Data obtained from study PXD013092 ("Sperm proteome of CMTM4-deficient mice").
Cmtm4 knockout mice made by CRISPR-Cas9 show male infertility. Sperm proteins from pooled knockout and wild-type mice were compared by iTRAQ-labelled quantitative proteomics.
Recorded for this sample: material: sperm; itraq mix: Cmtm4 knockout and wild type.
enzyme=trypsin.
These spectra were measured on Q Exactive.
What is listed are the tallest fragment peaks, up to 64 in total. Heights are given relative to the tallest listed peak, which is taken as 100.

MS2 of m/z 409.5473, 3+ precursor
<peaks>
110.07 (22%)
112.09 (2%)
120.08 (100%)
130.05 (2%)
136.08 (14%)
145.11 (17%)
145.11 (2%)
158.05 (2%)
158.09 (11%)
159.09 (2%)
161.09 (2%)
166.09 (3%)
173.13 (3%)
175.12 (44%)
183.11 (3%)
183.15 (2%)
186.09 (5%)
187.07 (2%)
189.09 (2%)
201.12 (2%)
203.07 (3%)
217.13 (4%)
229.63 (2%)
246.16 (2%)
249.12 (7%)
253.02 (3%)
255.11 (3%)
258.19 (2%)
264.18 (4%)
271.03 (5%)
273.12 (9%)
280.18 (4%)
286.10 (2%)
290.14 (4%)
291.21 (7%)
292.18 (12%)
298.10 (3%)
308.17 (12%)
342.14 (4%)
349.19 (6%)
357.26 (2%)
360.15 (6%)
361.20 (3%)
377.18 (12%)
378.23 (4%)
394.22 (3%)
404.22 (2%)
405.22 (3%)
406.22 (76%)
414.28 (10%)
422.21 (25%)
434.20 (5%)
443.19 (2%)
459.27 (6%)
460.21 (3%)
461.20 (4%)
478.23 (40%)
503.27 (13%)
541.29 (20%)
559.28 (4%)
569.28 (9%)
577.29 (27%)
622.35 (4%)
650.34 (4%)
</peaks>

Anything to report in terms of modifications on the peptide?
Affirmative: an iTRAQ 4-plex tag on the N-terminus.

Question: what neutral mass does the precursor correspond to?
1225.620 Da, from (m/z − 1.00728) × 3.

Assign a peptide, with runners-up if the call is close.
  [iTRAQ4plex]-FNPFVTSDR - 99%

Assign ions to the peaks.
Imm-R-NH3 = 112.09; Imm-F = 120.08; intact tag = 145.11; y1-NH3 = 158.09; internal-TS-CO = 161.09; internal-VT-CO = 173.13; y1 = 175.12; internal-VT-H2O = 183.11; internal-TS = 189.09; internal-VT = 201.12; internal-SD = 203.07; a1 = 264.18; y2-NH3 = 273.12; y2 = 290.14; b1 = 292.18; y3-NH3 = 360.15; y3 = 377.18; a2 = 378.23; b2 = 406.22; y4-H2O = 460.21; y4-NH3 = 461.20; y4 = 478.23; b3 = 503.27; y5-H2O = 559.28; y5 = 577.29; a4 = 622.35; b4 = 650.34

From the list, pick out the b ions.
b1, b2, b3 and b4.